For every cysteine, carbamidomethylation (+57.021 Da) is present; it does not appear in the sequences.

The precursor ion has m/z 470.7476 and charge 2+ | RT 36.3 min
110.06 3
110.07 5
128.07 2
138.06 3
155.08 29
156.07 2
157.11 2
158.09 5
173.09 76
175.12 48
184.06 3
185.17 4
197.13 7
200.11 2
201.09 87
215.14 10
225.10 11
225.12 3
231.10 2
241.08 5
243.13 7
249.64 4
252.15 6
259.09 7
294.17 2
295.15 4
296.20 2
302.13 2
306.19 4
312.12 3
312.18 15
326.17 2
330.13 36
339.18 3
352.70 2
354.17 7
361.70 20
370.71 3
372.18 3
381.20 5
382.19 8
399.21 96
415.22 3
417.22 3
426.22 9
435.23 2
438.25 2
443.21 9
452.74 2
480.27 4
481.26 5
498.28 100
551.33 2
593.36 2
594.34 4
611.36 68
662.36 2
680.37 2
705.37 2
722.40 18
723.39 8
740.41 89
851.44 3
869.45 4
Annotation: y4 = 498.28, y3 = 399.21, y6 = 740.41, b2 = 201.09, a2 = 173.09, y5 = 611.36, y1 = 175.12, b3 = 330.13, y6-H2O^2+ = 361.70, y6-H2O = 722.40, y2 = 312.18, int. SH = 225.10, int. EL-CO = 215.14, b4 = 443.21, y7-H2O^2+ = 426.22, y3-NH3 = 382.19, int. EE = 259.09, int. EEL-H2O = 354.17, int. EL = 243.13, immonium H = 110.07, int. EE-H2O = 241.08, y4-NH3 = 481.26, y3-H2O = 381.20, y1-NH3 = 158.09, y4^2+ = 249.64, y4-H2O = 480.27, y2-NH3 = 295.15, y5^2+ = 306.19, y5-NH3 = 594.34, y7 = 869.45, a4 = 415.22, y7-H2O = 851.44, int. EEL = 372.18, y6^2+ = 370.71, b3-H2O = 312.12, int. EL-H2O = 225.12, int. EE-CO = 231.10, y7^2+ = 435.23, y1-H2O = 157.11, a3 = 302.13, y2-H2O = 294.17, y5-H2O = 593.36
Possible peptides: {"AEELVSHR": "99%"}
Modifications: none
Theoretical neutral mass: 939.4774 Da
Backbone bonds with an ion: 7 of 7
Order not shown by the fragments: none

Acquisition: The sample originates from Homo sapiens. The technique used to fragment the peptides was HCD.